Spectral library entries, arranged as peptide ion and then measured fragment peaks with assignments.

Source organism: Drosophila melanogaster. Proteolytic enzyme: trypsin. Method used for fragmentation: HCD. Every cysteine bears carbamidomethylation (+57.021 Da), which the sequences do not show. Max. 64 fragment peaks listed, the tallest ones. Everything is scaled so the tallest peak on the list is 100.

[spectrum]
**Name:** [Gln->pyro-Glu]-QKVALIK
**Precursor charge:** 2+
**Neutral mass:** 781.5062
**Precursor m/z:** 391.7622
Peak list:
[104.054, 6]
[110.072, 12]
[112.088, 4]
[115.087, 3]
[120.081, 19]
[129.067, 3]
[129.098, 4]
[129.103, 100] "y_1-H2O"
[130.066, 5]
[130.087, 38] "y_1-NH3"
[136.076, 14]
[143.118, 8]
[147.114, 65] "y_1"
[170.118, 4]
[171.113, 5]
[173.129, 6]
[175.120, 14]
[183.124, 4]
[185.129, 5]
[199.181, 7]
[201.124, 4]
[210.851, 45]
[210.864, 13]
[210.873, 13]
[210.882, 10]
[210.890, 7]
[216.124, 4]
[217.137, 12]
[222.125, 12] "b_2-H2O"
[223.109, 5] "b_2-NH3"
[226.156, 4]
[227.177, 4]
[240.135, 34] "b_2"
[242.188, 6] "y_2-H2O"
[244.166, 10]
[245.129, 5]
[260.198, 27] "y_2"
[262.140, 4]
[276.168, 7]
[284.198, 17] "int VAL"
[303.387, 6]
[303.408, 11]
[311.174, 6]
[311.208, 4] "a_3"
[315.206, 5]
[321.193, 11] "b_3-H2O"
[339.205, 16] "b_3"
[353.220, 13]
[355.211, 5]
[369.286, 4]
[373.281, 9] "y_3"
[382.246, 5] "a_4"
[410.242, 18] "b_4"
[444.320, 31] "y_4"
[478.302, 4]
[495.330, 9] "a_5"
[523.326, 21] "b_5"
[538.252, 4]
[543.390, 26] "y_5"
[553.373, 3]
[558.338, 5]
[608.416, 5]
[691.363, 4]
[761.434, 32]
Conf.: high, 99%

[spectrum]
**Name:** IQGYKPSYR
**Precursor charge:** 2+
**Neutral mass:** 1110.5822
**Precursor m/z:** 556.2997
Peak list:
[102.056, 6]
[110.072, 26]
[113.072, 5]
[120.082, 22]
[121.212, 5]
[129.103, 94]
[130.087, 16]
[131.119, 33]
[136.076, 32] "immonium Y"
[147.113, 27]
[161.075, 6]
[166.062, 5]
[168.077, 7]
[175.120, 21] "y_1"
[176.269, 5]
[186.124, 10]
[186.618, 4]
[189.070, 7]
[199.145, 5]
[201.124, 8]
[204.135, 12]
[208.098, 5]
[209.579, 77]
[209.592, 63]
[210.026, 5]
[214.156, 6] "a_2"
[220.107, 5]
[225.124, 16] "b_2-NH3"
[226.084, 5]
[237.137, 5]
[242.085, 5]
[242.151, 29] "b_2"
[246.182, 9]
[249.124, 6]
[269.107, 9]
[274.188, 8]
[299.172, 10] "b_3"
[303.203, 5]
[303.402, 38]
[342.150, 5]
[362.137, 5]
[384.149, 6]
[462.237, 6] "b_4"
[490.754, 7] "y_8-H2O^2+"
[491.248, 15] "y_8-NH3^2+"
[492.222, 13]
[499.759, 11] "y_8^2+"
[522.269, 63] "y_4"
[534.259, 5]
[534.759, 10]
[547.266, 13]
[650.365, 18] "y_5"
[652.305, 6]
[685.734, 5]
[709.420, 4]
[719.349, 7]
[808.347, 5]
[813.435, 6] "y_6"
[814.428, 7]
[866.362, 8]
[870.451, 100] "y_7"
[911.457, 6]
[981.481, 6] "y_8-NH3"
[998.511, 9] "y_8"
Conf.: high, 99%

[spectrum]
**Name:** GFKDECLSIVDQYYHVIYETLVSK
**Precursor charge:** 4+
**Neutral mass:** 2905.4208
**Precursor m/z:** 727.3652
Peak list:
[101.072, 8] "immonium Q"
[110.072, 10] "immonium H"
[120.081, 56] "immonium F"
[129.103, 52] "y_1-H2O"
[133.044, 10] "immonium C(cam)"
[136.076, 32] "immonium Y"
[147.113, 16] "y_1"
[173.129, 29] "int LS-CO"
[177.103, 23] "a_2"
[183.114, 15] "int LS-H2O"
[185.165, 13] "int IV-CO"
[199.182, 11]
[201.124, 22] "int LS"
[213.161, 9] "int IV"
[216.135, 11] "y_2-H2O"
[227.176, 14]
[234.146, 52] "y_2"
[244.094, 15] "int DQ"
[245.187, 38]
[301.131, 11] "int YH"
[303.405, 72]
[333.215, 18] "y_3"
[343.162, 11] "int VDQ"
[346.178, 9]
[407.158, 7] "int DQY"
[411.696, 10]
[446.299, 12] "y_4"
[488.183, 8]
[533.204, 8] "int KDEC"
[540.214, 18]
[547.347, 13] "y_5"
[577.267, 7] "b_5"
[603.212, 20]
[646.286, 15]
[674.130, 23]
[707.278, 10]
[733.323, 9]
[734.252, 25]
[737.295, 33] "b_6"
[766.275, 7]
[806.345, 15]
[813.420, 12] "y_13-NH3^2+"
[839.451, 17] "y_7"
[850.379, 18] "b_7"
[879.366, 8]
[879.443, 19] "y_14^2+"
[897.313, 36]
[905.419, 15]
[919.407, 25] "b_8-H2O"
[928.979, 24] "y_15^2+"
[937.412, 30] "b_8"
[952.539, 30] "y_8"
[1010.398, 14]
[1018.500, 11]
[1050.497, 14] "b_9"
[1051.608, 21] "y_9"
[1079.419, 100]
[1081.654, 8]
[1097.435, 21]
[1188.676, 21] "y_10"
[1189.665, 11]
[1192.507, 17]
[1210.520, 12]
[1351.730, 14] "y_11"
Conf.: high, 99%